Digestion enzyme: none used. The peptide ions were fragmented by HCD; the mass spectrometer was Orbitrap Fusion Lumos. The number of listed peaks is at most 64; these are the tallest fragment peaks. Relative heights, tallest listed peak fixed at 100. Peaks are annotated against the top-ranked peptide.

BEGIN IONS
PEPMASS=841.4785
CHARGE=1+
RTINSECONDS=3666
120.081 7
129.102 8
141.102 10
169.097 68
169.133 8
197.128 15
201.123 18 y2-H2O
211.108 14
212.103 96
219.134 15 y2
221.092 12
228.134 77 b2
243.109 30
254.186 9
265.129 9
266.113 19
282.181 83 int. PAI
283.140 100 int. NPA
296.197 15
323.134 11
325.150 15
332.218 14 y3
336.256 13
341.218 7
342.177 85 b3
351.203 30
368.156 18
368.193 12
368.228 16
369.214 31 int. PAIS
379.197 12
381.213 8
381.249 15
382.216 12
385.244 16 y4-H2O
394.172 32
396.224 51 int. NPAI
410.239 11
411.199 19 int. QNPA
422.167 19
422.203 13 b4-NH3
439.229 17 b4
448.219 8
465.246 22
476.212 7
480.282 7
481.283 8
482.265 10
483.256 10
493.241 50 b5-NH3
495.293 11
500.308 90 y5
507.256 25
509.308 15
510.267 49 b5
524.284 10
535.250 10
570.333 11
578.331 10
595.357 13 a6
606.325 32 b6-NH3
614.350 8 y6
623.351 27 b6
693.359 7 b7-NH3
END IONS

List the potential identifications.
VQNPAISI (prob. 0.99)